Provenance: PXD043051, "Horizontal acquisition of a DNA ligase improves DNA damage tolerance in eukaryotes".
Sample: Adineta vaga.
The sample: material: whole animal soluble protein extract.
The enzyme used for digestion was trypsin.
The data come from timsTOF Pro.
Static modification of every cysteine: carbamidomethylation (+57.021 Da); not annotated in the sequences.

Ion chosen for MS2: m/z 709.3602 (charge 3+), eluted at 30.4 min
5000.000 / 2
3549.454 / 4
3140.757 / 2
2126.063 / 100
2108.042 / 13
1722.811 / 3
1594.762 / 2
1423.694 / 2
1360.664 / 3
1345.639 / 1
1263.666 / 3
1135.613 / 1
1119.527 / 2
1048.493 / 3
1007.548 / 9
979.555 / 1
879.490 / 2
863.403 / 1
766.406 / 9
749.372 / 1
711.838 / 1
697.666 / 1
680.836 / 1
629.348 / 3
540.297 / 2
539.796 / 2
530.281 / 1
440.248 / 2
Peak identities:
y8: 863.403
y10 +GQ: 1048.493
y11 +A: 1119.527
y13 +LQ: 1360.664
y13 2+: 680.836
y14 2+ +H: 749.372
b4: 530.281
b5 +V: 629.348
b6 +H: 766.406
b7 +L: 879.490
b7 2+: 440.248
b8 +Q: 1007.548
b9 2+ +A: 539.796
b10 +G: 1135.613
b11 +Q: 1263.666
b12 +C: 1423.694
b14 +GN: 1594.762
b15 +Q: 1722.811
a8: 979.555
precursor: 2126.063
b9 2+ isotope: 540.297
Proposed peptides:
  MREIVHLQAGQCGNQIGSK	50%
  MREIVHIQAGQCGNQIGSK	50%
These differ only by I and L, which have the same mass.
Measured neutral mass: 2125.059 Da